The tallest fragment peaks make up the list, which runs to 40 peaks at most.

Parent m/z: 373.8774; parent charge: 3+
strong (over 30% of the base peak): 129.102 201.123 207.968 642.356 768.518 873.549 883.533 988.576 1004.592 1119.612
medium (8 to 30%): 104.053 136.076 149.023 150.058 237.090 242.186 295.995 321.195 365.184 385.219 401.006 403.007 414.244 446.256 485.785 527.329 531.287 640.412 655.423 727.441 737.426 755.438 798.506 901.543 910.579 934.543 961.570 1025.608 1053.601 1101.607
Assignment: DLREKLKSM
Probability correct: 99%
Chemical formula: C47H86N14O15S
Monoisotopic mass: 1118.6118 Da
Intensity explained: 43%
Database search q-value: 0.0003
Protein match: RNA demethylase ALKBH5 (ALKBH5, Q6P6C2)
Species: Homo sapiens
Stretches of unproven order: E4-K5
Labelled peaks: 150.058 (y1); 237.090 (y2); 365.184 (y3); 446.256 (y7²⁺); 1004.592 (y8); 385.219 (b3); 642.356 (b5); 755.438 (b6); 883.533 (b7); 485.785 (b8²⁺); 737.426 (b6-H2O); 201.123 (a2); 727.441 (a6); 1119.612 (precursor); 414.244 (internal REK); 527.329 (internal LREK); 104.053 (imm(M))

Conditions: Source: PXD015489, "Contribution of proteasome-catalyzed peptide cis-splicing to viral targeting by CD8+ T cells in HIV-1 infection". Origin (species): Homo sapiens. Recorded for this sample: strain: C8166; material: T cell line cells; treatment: HIV-1 IIIB infection; extract: HLA class I-bound peptides (W6/32 immunoprecipitation). There was no protease digestion in this experiment. Run on Orbitrap Fusion Lumos.